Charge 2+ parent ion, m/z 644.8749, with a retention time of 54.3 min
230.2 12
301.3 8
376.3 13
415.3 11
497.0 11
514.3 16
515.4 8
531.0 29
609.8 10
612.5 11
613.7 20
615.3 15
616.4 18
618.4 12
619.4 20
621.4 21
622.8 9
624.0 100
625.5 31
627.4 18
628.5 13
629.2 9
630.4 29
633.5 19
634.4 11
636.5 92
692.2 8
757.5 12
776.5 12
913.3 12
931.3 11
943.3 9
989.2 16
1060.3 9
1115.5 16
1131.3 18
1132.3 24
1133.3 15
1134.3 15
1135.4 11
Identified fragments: 625.5 b4-H2O, 514.3 b3, 615.3 a4, 415.3 b2, 301.3 b1
Match: (tmt)-ANVELSSLAR, 50%
Observed mass: 1287.735 Da

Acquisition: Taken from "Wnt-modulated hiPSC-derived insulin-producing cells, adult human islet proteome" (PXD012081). The sample comes from Homo sapiens. The proteins had been digested by trypsin. Which instrument and fragmentation? Orbitrap Fusion and CID. Low-resolution MS/MS; allow 0.5 m/z on fragment masses.